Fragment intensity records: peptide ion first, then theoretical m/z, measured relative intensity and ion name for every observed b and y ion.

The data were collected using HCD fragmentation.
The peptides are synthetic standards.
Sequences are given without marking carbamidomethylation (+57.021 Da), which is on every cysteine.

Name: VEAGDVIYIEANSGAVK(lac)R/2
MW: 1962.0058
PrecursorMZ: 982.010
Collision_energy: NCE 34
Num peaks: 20
175.119 504 y1
229.118 682 b2
300.155 168 b3
357.177 101 b4
375.235 212 y2
472.204 541 b5
474.303 92 y3
545.341 67 y4
571.272 200 b6
602.362 141 y5
640.336 36 y11²⁺
684.356 54 b7
689.394 194 y6
803.437 216 y7
874.474 557 y8
1003.517 953 y9
1116.601 587 y10
1279.664 999 y11
1392.748 466 y12
1491.817 40 y13

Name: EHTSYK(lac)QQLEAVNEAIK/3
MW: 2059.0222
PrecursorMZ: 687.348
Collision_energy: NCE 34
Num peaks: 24
147.113 174 y1
260.197 133 y2
267.109 377 b2
331.234 163 y3
368.156 137 b3
409.688 207 b6²⁺
455.188 103 b4
460.277 99 y4
473.717 175 b7²⁺
537.746 76 b8²⁺
574.320 351 y5
594.288 29 b9²⁺
618.252 246 b5
673.388 337 y6
694.328 19 b11²⁺
744.425 599 y7
818.368 472 b6
873.468 999 y8
946.427 306 b7
986.552 423 y9
1074.485 232 b8
1114.610 99 y10
1187.569 39 b9
1242.669 30 y11

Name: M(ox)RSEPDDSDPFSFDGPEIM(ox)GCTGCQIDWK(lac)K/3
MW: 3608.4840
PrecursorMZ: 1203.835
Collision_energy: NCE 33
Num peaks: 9
147.113 392 y1
347.229 518 y2
520.218 188 b4
533.308 493 y3
648.335 474 y4
847.325 266 b7
1049.384 999 b9
1293.505 188 b11
1380.537 228 b12

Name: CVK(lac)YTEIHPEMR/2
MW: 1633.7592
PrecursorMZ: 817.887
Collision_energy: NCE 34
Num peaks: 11
175.119 427 y1
306.159 358 y2
435.202 55 y3
532.255 915 y4
669.314 555 y5
688.337 82 y10²⁺
782.398 365 y6
911.440 341 y7
1012.488 850 y8
1175.551 999 y9
1375.667 759 y10

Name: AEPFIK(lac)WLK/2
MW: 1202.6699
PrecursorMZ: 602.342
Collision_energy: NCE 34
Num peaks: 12
147.113 282 y1
201.087 366 b2
260.197 131 y2
298.140 30 b3
380.242 24 y5²⁺
446.276 384 y3
453.776 25 y6²⁺
502.302 999 y7²⁺
646.392 535 y4
759.476 832 y5
906.545 781 y6
1003.598 696 y7

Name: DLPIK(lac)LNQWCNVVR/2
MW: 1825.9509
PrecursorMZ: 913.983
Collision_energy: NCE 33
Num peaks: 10
175.119 999 y1
229.118 473 b2
274.187 581 y2
326.171 958 b3
373.256 235 y3
439.255 233 b4
487.299 554 y4
639.371 574 b5
752.455 96 b6
994.557 45 b8

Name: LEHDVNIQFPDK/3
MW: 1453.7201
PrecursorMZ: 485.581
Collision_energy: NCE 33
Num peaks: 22
147.113 234 y1
180.100 18 y3²⁺
243.134 30 b2
248.114 42 b4²⁺
253.634 11 y4²⁺
262.140 256 y2
297.648 5 b5²⁺
317.663 4 y5²⁺
354.669 72 b6²⁺
359.193 999 y3
380.193 122 b3
411.211 45 b7²⁺
495.220 368 b4
506.261 550 y4
594.288 307 b5
634.320 143 y5
708.331 650 b6
747.404 59 y6
821.415 138 b7
861.446 14 y7
949.474 24 b8
1075.542 5 y9

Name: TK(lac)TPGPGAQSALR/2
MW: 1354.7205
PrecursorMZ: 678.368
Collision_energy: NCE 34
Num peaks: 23
175.119 71 y1
288.203 8 y2
302.171 341 b2
359.240 7 y3
391.706 2 b8²⁺
400.225 115 y8²⁺
403.219 351 b3
428.735 47 y9²⁺
446.272 26 y4
477.262 200 y10²⁺
527.786 80 y11²⁺
534.770 3 b11²⁺
557.293 7 b5
574.331 29 y5
645.368 18 y6
654.346 2 b6
702.389 27 y7
782.404 4 b8
799.442 127 y8
856.464 128 y9
953.516 999 y10
1054.564 285 y11
1068.532 7 b11

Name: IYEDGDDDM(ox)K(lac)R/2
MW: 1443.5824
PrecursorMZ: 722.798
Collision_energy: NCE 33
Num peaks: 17
175.119 321 y1
277.155 543 b2
375.235 136 y2
376.666 14 y5²⁺
406.197 58 b3
462.690 28 y7²⁺
521.224 27 b4
522.270 224 y3
584.725 15 y9²⁺
637.297 257 y4
666.256 41 y10²⁺
752.324 360 y5
867.351 139 y6
924.373 552 y7
1039.400 936 y8
1168.442 999 y9
1331.506 281 y10

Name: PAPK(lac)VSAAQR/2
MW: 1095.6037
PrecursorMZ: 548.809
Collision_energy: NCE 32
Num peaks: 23
169.097 175 b2
175.119 77 y1
266.150 5 b3
303.178 7 y2
316.180 1 y6²⁺
374.215 23 y3
397.724 1 b8²⁺
416.238 27 y7²⁺
445.252 22 y4
461.753 3 b9²⁺
464.764 999 y8²⁺
466.266 24 b4
500.283 73 y9²⁺
532.284 170 y5
565.334 6 b5
631.352 240 y6
652.366 3 b6
723.404 1 b7
794.441 2 b8
831.468 84 y7
922.499 2 b9
928.521 301 y8
999.558 22 y9